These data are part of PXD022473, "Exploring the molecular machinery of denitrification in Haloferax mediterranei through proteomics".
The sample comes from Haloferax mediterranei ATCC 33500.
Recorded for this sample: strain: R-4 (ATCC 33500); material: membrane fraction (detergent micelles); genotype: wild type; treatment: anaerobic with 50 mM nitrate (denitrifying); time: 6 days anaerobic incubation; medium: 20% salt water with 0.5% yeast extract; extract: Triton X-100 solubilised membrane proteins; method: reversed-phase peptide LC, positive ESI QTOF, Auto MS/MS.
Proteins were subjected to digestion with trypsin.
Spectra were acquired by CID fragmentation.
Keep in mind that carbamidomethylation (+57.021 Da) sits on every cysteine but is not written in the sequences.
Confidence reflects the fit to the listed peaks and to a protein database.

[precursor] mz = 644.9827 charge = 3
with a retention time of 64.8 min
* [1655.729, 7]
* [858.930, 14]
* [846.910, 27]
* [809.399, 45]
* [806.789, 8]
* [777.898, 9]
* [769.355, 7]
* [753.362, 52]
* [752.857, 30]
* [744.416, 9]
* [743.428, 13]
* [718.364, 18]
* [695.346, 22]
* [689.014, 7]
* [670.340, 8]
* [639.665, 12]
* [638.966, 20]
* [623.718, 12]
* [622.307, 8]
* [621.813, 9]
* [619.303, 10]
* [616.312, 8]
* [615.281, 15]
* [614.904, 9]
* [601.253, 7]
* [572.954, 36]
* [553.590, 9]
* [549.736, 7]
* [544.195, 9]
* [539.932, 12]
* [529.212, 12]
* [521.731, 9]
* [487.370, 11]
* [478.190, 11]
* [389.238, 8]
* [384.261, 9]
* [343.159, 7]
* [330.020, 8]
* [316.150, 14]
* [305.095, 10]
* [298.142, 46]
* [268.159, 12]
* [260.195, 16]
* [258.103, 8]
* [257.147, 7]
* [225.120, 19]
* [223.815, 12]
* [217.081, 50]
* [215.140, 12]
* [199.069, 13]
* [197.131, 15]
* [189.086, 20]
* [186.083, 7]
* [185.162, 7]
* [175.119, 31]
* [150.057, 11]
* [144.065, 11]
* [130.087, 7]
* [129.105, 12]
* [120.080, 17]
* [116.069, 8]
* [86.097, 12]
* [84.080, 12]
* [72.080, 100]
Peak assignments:
y2 +LK	260.20
y3 +E	389.24
y7	743.43
y11++	621.81
y12++ +F	695.35
y13++ +D	752.86
y14++ +L	809.40
y14+++	539.93
y15++ +V	858.93
y15+++	572.95
b2 +DT	217.08
b3 +V	316.15
y1-NH3	130.09
b2-H2O	199.07
b3-H2O	298.14
b15-H2O	1655.73
a2	189.09
Imm-V	72.08
Imm-K-NH3	84.08
Imm-L/I	86.10
Imm-F	120.08
y13++ isotope	753.36
Top candidate: DTVLDFM[Oxidation]QSHPVASELK
Match probability: 0.99
Modifications: oxidation on M7
Mass error: -1.9 ppm
Protein match: Fe3+-hydroxamate ABC transporter substrate-binding protein (HFX_1529, I3R4S6)
Position in protein: 332-348
Protein's organism: Haloferax mediterranei
Neutral mass: 1931.926 Da